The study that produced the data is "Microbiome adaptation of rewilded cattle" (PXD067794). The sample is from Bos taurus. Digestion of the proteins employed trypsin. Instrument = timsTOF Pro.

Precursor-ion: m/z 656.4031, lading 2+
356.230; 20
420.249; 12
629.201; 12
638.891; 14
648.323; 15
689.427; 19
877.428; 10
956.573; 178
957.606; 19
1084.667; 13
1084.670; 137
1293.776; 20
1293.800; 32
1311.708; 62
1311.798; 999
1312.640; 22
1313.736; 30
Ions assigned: {"420.25": "y4", "689.43": "y7 +GVI", "956.57": "y10 +PGI", "1084.67": "y11 +K", "356.23": "b3 +VQK", "1311.80": "parent"}
Ranked matches:
- VQKPGIGVISVSK | fairly confident
Formula: C59H106N16O17; Explained intensity: 85%; Backbone bonds with an ion: 4 of 12; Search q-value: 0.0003; Neutral mass: 1310.792 Da; Stretches of unproven order: V1-Q2, P4-I6, G7-I9, S10-K13